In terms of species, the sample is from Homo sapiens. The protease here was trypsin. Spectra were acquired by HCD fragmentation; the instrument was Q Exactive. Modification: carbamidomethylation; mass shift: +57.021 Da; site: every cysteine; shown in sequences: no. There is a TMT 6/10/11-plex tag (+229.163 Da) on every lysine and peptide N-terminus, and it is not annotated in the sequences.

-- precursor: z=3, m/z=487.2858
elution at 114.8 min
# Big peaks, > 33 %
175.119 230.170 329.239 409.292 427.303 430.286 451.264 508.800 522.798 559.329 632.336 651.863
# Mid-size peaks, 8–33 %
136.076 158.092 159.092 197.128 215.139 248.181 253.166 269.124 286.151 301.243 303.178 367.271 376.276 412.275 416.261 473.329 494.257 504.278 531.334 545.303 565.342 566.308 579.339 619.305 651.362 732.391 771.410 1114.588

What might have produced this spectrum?
VTELRSELQR
Confidence: confident, 99%
Close rivals: -

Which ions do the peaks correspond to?
* 158.092 = y1-NH3
* 175.119 = y1
* 230.170 = tag ion
* 286.151 = y2-NH3
* 301.243 = a1
* 303.178 = y2
* 329.239 = b1
* 412.275 = b2-H2O
* 416.261 = y3
* 430.286 = b2
* 451.264 = y7 2+
* 522.798 = b7 2+
* 531.334 = a3
* 545.303 = y4
* 559.329 = b3
* 566.308 = y9 2+
* 579.339 = b8 2+
* 632.336 = y5
* 771.410 = y6-NH3
* 1114.588 = y9-NH3

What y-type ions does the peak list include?
y1, y2, y3, y4, y5, y7 and y9.

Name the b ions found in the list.
b1, b2, b3, b7 and b8.

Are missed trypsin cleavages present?
1 missed: after R5.

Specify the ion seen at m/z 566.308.
The ion y9 2+ gives the peak at m/z 566.308; it corresponds to the last 9 residues (TELRSELQR), charge 2+.